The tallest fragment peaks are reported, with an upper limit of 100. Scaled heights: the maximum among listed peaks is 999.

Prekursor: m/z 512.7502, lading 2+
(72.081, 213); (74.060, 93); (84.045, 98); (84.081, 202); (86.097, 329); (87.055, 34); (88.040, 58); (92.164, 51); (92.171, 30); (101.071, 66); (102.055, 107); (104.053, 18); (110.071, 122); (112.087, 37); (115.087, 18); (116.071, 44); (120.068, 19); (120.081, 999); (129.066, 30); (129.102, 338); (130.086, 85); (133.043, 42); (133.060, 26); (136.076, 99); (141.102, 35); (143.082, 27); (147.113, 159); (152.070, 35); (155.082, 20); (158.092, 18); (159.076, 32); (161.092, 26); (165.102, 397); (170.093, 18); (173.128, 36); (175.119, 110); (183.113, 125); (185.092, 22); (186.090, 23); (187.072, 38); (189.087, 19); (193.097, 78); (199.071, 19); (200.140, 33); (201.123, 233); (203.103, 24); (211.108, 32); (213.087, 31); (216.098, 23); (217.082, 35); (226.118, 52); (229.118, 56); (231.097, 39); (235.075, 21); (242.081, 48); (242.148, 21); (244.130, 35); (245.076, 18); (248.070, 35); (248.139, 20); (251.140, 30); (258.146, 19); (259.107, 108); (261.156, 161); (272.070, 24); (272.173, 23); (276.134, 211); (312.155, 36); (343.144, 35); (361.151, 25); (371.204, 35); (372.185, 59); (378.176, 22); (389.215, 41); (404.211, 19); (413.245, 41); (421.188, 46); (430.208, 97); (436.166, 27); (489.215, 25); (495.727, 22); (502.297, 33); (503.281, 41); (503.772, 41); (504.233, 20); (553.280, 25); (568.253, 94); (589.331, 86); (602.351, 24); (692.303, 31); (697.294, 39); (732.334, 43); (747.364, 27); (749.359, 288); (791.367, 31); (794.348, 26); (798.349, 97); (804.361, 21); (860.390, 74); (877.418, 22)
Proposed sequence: FQC(+57.02)SLQNK 0.99
PTMs: carbamidomethylation on C3; Calculated mass: 1023.4808 Da; Precursor mass error: +5.0 ppm; Species: Mus musculus; Measured neutral mass: 1023.486 Da
Peak assignments:
* 84.045 = imm(Q-NH3)
* 84.081 = imm(K-NH3)
* 86.097 = imm(L/I)
* 87.055 = imm(N)
* 101.071 = imm(Q)
* 120.081 = imm(F)
* 129.102 = y1-H2O
* 130.086 = y1-NH3
* 133.043 = imm(C(cam))
* 147.113 = y1
* 244.130 = y2-NH3
* 248.139 = a2
* 259.107 = b2-NH3
* 261.156 = y2
* 276.134 = b2
* 371.204 = y3-H2O
* 372.185 = y3-NH3
* 389.215 = y3
* 430.208 = y7-H2O^2
* 436.166 = b3
* 489.215 = internal QC(+57.02)SL
* 502.297 = y4
* 504.233 = prec-NH3^2
* 589.331 = y5
* 732.334 = y6-NH3
* 749.359 = y6
* 860.390 = y7-NH3
* 877.418 = y7

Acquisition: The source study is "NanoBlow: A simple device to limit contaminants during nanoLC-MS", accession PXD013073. Sample from Mus musculus. Sample conditions: material: brain tryptic digest; dose: 100 ng peptide injected. Peptides were generated by digestion with trypsin. Spectra were recorded on Q Exactive using HCD fragmentation.